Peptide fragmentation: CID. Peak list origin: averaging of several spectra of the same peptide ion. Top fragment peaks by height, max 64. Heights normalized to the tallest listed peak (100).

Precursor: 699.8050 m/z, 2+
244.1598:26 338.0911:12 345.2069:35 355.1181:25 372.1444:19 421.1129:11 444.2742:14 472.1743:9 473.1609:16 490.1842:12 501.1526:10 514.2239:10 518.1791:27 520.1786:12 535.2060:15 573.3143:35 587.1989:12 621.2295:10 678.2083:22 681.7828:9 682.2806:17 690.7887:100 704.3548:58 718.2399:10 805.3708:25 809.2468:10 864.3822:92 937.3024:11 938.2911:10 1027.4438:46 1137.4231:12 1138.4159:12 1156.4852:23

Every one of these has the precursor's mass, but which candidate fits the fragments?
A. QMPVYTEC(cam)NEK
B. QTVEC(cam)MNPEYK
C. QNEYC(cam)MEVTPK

Answer: C
Matched b and y ion counts: 0 for A, 0 for B and 11 for C.

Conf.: 0.99
Assignments:
y2: 244.16
y3: 345.21
b3-NH3: 355.12
b3: 372.14
internal C(cam)ME: 421.11
y4: 444.27
y8^2: 514.22
b4-NH3: 518.18
internal C(cam)MEV: 520.18
b4: 535.21
y5: 573.31
b5-NH3: 678.21
precursor-H2O^2: 690.79
y6: 704.35
b6-NH3: 809.25
y7: 864.38
b7-H2O: 937.30
b7-NH3: 938.29
y8: 1027.44
b9-H2O: 1137.42
b9-H2O+i: 1138.42
y9: 1156.49